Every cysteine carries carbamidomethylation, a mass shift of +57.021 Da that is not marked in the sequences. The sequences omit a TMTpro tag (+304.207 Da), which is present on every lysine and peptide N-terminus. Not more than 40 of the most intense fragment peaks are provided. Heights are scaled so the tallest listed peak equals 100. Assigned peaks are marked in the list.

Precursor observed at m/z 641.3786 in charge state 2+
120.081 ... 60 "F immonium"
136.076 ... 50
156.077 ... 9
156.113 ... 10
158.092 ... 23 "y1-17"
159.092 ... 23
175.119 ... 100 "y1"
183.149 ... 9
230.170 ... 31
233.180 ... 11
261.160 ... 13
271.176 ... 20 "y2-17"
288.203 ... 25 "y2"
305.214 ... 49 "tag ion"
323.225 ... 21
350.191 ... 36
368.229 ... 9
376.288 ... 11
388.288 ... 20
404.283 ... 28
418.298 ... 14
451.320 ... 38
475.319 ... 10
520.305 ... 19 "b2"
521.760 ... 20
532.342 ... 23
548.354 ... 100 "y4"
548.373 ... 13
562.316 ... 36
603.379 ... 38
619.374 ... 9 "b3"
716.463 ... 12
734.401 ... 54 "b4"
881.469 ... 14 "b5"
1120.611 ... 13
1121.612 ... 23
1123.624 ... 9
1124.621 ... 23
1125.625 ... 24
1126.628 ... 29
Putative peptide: TNVDFLLR, probability 99%
PTMs: only the fixed ones | Calculated monoisotopic mass: 1280.7413 Da | Intensity explained: 44% | Cleavages seen: 6 of 7 | Protein: Methylcrotonoyl-CoA carboxylase subunit alpha, mitochondrial (Mccc1, Q5I0C3) | Residues the ladder does not order: T1-N2

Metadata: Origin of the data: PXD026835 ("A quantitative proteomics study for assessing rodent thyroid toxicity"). The material is from Rattus norvegicus. Sample conditions: strain: Wistar (RjHan:WI), male; material: liver; fraction: 2. The proteins had been digested by trypsin. Instrument and fragmentation method: Q Exactive HF, HCD.